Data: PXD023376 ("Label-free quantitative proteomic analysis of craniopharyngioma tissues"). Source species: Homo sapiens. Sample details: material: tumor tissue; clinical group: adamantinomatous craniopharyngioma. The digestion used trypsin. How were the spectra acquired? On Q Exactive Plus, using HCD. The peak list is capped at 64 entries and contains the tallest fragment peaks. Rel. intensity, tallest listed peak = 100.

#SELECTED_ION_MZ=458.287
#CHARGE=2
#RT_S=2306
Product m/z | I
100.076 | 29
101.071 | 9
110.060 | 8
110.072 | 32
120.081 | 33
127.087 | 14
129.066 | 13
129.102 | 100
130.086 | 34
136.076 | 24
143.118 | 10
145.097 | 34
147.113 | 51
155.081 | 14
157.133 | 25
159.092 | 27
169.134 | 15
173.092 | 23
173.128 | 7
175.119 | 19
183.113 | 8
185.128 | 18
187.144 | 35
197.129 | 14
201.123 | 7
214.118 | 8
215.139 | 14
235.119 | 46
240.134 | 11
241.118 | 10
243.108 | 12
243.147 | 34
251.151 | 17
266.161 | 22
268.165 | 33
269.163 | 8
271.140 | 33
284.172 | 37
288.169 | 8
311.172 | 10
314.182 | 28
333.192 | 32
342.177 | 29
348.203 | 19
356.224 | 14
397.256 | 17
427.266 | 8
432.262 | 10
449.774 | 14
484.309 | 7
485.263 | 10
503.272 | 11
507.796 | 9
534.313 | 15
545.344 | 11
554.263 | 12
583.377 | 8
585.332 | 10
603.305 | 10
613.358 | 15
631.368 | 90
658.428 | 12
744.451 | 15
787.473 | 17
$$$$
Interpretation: KEIIVWK
Posterior probability: 99%
PTMs: none
From protein: C-X-C motif chemokine 13 (CXCL13, O43927)
Organism: Homo sapiens
Observed mass: 914.559 Da
Fragment ions: 129.102 y1-H2O; 130.086 y1-NH3; 147.113 y1; 159.092 immonium W; 240.134 b2-H2O; 241.118 b2-NH3; 333.192 y2; 432.262 y3; 449.774 prec-NH3++; 484.309 b4; 545.344 y4; 583.377 b5; 658.428 y5; 787.473 y6